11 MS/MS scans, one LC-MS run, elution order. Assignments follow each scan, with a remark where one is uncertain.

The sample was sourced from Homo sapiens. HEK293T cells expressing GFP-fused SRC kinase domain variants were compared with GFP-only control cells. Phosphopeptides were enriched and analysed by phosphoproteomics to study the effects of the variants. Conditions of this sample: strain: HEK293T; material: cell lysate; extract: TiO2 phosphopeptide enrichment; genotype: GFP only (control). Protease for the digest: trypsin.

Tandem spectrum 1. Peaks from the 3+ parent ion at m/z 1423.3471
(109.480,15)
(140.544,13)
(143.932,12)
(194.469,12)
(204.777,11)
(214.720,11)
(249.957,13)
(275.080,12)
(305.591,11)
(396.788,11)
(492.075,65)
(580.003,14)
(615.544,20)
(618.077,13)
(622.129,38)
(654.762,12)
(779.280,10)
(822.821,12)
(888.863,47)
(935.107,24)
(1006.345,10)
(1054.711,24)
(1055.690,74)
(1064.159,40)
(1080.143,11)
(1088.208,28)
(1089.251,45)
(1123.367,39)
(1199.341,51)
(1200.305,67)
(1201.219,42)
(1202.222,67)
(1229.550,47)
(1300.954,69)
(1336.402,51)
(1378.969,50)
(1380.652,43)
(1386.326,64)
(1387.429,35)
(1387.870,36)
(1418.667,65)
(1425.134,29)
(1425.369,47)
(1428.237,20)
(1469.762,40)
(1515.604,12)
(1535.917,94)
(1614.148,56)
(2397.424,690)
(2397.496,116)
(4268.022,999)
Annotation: no assignments
Best candidate: unassigned

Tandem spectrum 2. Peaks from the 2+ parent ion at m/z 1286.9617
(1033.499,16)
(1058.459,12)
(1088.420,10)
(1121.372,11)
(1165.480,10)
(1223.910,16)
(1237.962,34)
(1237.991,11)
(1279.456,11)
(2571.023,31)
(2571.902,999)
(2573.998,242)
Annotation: no assignments
Best candidate: none found

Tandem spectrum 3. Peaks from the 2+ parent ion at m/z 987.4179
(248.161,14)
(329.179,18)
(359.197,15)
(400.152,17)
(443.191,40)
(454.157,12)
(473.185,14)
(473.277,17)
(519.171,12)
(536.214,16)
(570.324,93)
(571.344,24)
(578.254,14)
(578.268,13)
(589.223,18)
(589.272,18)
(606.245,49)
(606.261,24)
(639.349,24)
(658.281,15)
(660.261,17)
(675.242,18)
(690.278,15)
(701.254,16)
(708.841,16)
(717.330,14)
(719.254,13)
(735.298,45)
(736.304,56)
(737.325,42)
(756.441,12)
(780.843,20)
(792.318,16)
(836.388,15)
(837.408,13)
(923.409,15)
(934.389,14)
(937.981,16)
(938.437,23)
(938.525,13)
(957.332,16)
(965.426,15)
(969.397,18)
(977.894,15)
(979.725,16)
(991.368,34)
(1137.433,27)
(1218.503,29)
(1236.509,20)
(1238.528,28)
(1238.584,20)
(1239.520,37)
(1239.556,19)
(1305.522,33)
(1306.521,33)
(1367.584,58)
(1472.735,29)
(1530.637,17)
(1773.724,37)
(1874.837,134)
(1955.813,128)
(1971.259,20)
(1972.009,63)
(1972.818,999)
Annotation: no assignments
Best candidate: unidentified

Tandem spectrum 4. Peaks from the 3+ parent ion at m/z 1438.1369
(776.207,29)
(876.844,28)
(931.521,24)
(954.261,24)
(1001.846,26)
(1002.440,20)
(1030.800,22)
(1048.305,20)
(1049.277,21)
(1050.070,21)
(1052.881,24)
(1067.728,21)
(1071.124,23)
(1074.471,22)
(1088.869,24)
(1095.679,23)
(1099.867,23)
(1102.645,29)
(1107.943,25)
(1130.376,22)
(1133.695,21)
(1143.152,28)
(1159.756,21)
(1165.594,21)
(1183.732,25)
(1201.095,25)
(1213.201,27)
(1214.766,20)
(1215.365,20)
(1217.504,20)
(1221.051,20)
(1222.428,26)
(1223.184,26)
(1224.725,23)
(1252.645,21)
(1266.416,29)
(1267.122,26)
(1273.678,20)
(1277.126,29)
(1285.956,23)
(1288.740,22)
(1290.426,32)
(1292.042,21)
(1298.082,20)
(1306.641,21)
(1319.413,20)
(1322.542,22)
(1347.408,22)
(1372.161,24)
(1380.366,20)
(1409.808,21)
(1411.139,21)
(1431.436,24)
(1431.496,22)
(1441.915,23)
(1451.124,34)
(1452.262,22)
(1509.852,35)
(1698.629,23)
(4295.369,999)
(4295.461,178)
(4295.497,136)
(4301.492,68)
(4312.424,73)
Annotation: no assignments
Best candidate: no reliable match

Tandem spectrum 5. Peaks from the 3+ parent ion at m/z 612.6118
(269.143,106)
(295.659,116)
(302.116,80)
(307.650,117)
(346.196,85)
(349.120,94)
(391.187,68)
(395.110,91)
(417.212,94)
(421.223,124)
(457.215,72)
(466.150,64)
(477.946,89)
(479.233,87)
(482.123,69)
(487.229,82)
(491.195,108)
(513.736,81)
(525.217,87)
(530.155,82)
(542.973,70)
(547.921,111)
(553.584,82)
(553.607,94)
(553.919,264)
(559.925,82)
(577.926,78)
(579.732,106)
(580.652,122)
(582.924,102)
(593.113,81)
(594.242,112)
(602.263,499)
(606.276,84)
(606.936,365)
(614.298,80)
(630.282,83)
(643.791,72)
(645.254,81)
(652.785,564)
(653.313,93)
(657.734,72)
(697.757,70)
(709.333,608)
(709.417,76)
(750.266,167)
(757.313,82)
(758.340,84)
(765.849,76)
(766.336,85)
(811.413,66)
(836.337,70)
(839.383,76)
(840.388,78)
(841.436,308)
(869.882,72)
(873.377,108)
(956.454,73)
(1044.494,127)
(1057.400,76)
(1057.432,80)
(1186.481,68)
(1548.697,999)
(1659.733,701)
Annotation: no assignments
Best candidate: unassigned

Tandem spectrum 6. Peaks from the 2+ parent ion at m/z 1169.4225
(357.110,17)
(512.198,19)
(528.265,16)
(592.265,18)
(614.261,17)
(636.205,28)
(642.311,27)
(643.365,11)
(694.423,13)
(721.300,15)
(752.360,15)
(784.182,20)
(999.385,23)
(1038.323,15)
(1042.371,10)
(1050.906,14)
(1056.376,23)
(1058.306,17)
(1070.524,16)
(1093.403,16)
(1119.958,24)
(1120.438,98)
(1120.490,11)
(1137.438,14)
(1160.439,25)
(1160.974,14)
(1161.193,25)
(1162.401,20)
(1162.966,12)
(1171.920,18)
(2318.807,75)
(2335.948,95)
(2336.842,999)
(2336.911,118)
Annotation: no assignments
Best candidate: unidentified

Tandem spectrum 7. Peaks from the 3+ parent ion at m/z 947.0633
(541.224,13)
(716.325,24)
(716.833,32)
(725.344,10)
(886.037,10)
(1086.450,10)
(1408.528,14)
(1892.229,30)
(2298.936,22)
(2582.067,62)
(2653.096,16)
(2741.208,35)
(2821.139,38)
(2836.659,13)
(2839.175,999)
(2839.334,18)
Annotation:
y6 716.33
y22 2582.07
precursor 2839.18
Best candidate: GSITDAC[Carbamidomethyl]LSVVAQTFMDS[Phospho]C[Carbamidomethyl]STSEHR 15%; else GSITDAC[Carbamidomethyl]LS[Phospho]VVAQTFMDSC[Carbamidomethyl]STSEHR 10%; else GSITDAC[Carbamidomethyl]LSVVAQT[Phospho]FMDSC[Carbamidomethyl]STSEHR 10%; else GS[Phospho]ITDAC[Carbamidomethyl]LSVVAQTFMDSC[Carbamidomethyl]STSEHR 5%

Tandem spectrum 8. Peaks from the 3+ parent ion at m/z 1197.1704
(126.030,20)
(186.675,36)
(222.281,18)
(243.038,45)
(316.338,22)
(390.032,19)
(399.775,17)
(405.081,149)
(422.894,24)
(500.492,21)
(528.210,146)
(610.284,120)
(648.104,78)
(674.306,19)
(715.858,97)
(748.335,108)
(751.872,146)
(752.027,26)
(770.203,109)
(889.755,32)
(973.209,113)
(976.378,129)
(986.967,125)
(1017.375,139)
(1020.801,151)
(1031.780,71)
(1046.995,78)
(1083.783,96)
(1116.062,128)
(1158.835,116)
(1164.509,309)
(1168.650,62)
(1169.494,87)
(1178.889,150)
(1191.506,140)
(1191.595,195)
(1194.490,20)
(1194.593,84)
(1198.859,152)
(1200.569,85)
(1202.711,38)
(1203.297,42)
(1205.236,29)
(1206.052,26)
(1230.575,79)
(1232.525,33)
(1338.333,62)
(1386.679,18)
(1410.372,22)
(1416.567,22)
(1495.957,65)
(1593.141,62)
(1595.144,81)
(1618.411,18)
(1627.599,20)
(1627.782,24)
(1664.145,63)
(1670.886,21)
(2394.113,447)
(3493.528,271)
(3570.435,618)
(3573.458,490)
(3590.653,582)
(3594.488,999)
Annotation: no assignments
Best candidate: unassigned

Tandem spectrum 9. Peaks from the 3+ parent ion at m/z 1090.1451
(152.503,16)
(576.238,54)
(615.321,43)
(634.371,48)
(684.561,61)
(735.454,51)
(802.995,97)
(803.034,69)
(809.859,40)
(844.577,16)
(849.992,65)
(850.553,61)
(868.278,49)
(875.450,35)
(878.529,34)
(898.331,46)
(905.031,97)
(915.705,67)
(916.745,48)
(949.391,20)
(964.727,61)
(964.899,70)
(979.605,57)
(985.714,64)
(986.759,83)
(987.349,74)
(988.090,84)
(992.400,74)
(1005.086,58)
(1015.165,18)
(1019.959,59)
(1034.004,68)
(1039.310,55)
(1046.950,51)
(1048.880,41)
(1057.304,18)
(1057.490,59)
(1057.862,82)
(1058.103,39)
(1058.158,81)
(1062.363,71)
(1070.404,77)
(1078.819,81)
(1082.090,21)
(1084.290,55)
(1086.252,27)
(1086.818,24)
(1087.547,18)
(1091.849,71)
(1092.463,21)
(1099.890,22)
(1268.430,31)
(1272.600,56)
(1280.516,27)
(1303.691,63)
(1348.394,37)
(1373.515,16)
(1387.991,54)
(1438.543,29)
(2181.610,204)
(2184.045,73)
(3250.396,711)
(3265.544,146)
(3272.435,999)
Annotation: no assignments
Best candidate: no confident match

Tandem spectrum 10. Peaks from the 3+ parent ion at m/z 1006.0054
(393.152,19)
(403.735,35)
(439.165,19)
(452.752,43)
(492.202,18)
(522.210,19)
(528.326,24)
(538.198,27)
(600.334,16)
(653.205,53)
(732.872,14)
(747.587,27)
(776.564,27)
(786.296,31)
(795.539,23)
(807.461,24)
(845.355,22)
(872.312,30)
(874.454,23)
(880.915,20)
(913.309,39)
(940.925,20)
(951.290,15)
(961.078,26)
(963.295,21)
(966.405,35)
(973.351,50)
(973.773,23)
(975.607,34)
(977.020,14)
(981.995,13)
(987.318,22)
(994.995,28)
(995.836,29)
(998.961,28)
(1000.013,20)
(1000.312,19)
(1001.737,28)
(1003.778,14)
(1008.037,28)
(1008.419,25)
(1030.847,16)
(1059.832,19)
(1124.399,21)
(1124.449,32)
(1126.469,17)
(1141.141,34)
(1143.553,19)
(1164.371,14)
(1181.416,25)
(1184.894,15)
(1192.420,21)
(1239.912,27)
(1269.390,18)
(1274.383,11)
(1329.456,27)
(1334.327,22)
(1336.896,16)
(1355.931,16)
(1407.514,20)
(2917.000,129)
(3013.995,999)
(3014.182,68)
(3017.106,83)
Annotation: no assignments
Best candidate: no reliable match

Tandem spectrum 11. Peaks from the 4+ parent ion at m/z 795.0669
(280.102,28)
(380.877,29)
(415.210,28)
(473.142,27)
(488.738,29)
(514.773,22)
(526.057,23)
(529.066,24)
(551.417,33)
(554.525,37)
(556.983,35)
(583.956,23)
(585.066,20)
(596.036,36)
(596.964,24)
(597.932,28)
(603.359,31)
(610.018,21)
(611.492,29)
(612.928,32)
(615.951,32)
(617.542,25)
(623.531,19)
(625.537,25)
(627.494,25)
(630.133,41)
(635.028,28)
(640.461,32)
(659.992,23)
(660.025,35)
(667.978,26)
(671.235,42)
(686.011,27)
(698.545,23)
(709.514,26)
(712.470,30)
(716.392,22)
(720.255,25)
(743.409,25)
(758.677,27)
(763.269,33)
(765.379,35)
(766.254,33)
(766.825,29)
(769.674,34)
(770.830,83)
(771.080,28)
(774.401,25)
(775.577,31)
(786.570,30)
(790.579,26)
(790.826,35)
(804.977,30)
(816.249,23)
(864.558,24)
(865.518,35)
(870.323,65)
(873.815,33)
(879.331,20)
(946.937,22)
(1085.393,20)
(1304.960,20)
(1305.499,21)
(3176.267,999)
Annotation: no assignments
Best candidate: no peptide assigned